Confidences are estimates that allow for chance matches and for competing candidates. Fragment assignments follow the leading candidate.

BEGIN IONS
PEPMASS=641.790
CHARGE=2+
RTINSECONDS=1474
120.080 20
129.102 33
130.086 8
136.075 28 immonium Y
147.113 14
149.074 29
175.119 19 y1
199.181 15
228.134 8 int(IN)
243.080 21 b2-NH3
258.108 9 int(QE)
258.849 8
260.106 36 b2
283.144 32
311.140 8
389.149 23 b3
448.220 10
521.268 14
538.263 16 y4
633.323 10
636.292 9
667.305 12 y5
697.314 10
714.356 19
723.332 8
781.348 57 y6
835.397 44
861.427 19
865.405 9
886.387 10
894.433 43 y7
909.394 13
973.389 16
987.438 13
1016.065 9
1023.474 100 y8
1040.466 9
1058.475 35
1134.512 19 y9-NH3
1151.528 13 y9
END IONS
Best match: MQEINEAYER, very strong, 99%
Elemental formula: C53H83N15O20S | Monoisotopic mass: 1281.5660 Da | Intensity explained: 49% | Taxon: Flavobacterium johnsoniae | Observed mass: 1281.565 Da

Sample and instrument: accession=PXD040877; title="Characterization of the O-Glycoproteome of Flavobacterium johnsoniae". The sample was taken from Flavobacterium johnsoniae UW101. Recorded for this sample: strain: UW101; extract: SDS-PAGE gel bands, trypsin digest. Protein digestion was performed with trypsin. The peptides were measured on Orbitrap Fusion Lumos.